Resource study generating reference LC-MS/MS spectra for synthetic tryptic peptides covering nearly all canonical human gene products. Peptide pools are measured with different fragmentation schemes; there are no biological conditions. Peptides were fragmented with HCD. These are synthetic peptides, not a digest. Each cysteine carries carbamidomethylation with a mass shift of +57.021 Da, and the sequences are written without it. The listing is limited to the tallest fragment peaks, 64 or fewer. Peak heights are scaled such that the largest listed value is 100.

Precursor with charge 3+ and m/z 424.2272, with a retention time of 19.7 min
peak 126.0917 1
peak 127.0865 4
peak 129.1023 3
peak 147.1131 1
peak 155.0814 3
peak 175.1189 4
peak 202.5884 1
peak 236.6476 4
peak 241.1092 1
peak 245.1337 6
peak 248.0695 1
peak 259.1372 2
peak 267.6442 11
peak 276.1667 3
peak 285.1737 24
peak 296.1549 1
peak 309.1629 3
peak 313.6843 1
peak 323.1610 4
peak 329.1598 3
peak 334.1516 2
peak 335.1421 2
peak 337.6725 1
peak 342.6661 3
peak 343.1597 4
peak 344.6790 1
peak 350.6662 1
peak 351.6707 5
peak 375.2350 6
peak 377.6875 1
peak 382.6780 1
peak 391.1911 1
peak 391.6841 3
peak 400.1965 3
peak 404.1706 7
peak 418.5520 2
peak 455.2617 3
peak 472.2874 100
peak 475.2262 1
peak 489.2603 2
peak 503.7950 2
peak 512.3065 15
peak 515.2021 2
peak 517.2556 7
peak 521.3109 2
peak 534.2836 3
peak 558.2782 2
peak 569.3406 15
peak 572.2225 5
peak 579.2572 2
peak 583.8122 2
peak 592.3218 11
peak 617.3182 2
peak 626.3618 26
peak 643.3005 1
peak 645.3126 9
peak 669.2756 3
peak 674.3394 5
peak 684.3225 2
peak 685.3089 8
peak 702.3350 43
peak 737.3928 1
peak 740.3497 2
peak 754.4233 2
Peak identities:
175.1189  y1
276.1667  y2
375.2350  y3
472.2874  y4
236.6476  y4^2
569.3406  y5
285.1737  y5^2
626.3618  y6
313.6843  y6^2
754.4233  y7
512.3065  y9^2
592.3218  y10^2
248.0695  b2
404.1706  b3
202.5884  b3^2
517.2556  b4
645.3126  b5
323.1610  b5^2
702.3350  b6
351.6707  b6^2
400.1965  b7^2
259.1372  y2-NH3
455.2617  y4-NH3
737.3928  y7-NH3
503.7950  y9-NH3^2
583.8122  y10-NH3^2
684.3225  b6-H2O
685.3089  b6-NH3
342.6661  b6-H2O^2
343.1597  b6-NH3^2
391.1911  b7-H2O^2
391.6841  b7-NH3^2
489.2603  a4
617.3182  a5
674.3394  a6
418.5520  precursor-NH3^3
127.0865  internal GP-CO
155.0814  internal GP
558.2782  internal CRLQ
Suggested sequence: SCRLQGPPVTR (99%)
Precursor mass error: -1.1 ppm; Bond coverage: 10 of 10; Measured neutral mass: 1269.660 Da; Order not shown by the fragments: none